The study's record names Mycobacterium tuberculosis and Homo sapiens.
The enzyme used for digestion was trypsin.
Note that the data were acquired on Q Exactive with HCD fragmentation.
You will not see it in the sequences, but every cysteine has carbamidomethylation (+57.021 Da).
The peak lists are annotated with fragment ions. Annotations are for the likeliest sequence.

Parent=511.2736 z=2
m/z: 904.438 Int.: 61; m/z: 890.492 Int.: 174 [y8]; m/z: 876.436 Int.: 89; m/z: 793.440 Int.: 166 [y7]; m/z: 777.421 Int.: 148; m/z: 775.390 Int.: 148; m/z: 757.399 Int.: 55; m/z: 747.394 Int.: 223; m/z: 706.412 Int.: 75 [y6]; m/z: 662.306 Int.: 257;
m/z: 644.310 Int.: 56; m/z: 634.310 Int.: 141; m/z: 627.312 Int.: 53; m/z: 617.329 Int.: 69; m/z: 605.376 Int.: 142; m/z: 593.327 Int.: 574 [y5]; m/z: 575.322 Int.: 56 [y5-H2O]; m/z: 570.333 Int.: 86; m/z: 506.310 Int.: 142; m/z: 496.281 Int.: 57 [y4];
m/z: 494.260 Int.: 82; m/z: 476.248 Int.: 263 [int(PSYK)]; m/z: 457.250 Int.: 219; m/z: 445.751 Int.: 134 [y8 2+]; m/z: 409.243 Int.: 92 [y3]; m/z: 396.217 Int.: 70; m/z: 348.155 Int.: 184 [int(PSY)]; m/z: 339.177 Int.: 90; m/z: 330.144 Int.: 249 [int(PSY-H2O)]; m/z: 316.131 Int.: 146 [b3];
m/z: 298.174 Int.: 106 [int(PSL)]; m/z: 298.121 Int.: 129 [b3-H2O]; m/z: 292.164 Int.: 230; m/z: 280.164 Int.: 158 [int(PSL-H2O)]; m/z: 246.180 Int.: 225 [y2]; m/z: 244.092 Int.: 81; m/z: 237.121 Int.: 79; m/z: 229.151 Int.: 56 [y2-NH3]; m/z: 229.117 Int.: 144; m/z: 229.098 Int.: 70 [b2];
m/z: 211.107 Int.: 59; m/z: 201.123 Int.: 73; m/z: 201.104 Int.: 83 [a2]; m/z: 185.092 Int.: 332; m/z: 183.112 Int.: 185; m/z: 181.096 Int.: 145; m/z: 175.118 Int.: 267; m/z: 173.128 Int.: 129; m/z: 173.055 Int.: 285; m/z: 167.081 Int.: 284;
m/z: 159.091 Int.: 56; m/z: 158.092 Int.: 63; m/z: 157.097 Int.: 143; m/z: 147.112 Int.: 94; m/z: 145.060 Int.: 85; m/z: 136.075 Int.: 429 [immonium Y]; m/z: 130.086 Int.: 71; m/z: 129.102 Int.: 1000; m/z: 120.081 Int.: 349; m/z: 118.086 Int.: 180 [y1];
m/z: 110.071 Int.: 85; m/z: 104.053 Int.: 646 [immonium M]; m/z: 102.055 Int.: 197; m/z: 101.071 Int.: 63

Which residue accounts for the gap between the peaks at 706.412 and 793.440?
The spacing of 87.028 matches serine (S), whose residue mass is 87.032.

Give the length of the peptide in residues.
9 amino acid residues.

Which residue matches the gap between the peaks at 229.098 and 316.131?
A residue mass of 87.032, that of serine (S), matches the observed gap of 87.033.

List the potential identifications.
MPSLPSYKV (good)

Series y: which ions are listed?
y1, y2, y3, y4, y5, y6, y7 and y8.

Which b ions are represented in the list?
b2 and b3.

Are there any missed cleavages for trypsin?
The count is 1, after K8.

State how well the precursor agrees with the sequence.
The deviation from the calculated m/z of 511.2730 is +1.2 ppm.